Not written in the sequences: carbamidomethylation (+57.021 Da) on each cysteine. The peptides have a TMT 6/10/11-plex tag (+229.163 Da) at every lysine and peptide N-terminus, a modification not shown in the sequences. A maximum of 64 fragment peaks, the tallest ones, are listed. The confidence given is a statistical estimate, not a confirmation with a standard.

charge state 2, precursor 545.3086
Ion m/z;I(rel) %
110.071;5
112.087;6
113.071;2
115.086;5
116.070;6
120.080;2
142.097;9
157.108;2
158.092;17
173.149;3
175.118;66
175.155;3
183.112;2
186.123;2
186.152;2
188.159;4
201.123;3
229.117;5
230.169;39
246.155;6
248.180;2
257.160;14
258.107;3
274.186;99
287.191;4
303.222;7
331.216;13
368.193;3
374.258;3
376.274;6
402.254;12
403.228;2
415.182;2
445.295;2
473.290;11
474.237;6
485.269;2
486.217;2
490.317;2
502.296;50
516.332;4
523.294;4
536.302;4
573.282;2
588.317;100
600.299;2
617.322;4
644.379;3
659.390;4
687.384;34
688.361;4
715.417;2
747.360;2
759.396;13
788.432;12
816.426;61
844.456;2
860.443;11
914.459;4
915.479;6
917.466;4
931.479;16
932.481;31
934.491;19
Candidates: {"TAADVEVR": 0.99}
Modifications: only the fixed ones | Calculated monoisotopic mass: 1088.6029 Da | Precursor error: -0.2 ppm | Matched intensity: 76% | Bonds covered: 7 of 7 | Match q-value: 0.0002 | Organism: Chlamydomonas reinhardtii | Neutral mass: 1088.603 Da
Fragment matches:
y1: 175.12
y2: 274.19
y3: 403.23
y4: 502.30
y5: 617.32
y6: 688.36
y7: 759.40
b1: 331.22
b2: 402.25
b3: 473.29
b4: 588.32
b5: 687.38
b6: 816.43
y1-H2O: 157.11
y1-NH3: 158.09
y2-NH3: 257.16
y4-NH3: 485.27
y5-NH3: 600.30
a1: 303.22
a2: 374.26
a3: 445.30
a5: 659.39
a6: 788.43
parent-H2O 2+: 536.30
VE-CO internal: 201.12
VE internal: 229.12
AAD internal: 258.11
ADVE internal: 415.18
immonium R-NH3: 112.09
tag ion: 230.17
Apparently also in the isolation window: LATEAEAR/2 at m/z 545.31, with y2 246.16, b4 644.38, b5 715.42, y7 747.36, b6 844.46

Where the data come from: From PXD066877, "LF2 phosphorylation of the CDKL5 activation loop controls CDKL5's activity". Organism of origin: Chlamydomonas reinhardtii. Sample details: method: TMT 6-plex, Q Exactive Plus. Proteins were digested with trypsin. Fragmentation mode: HCD.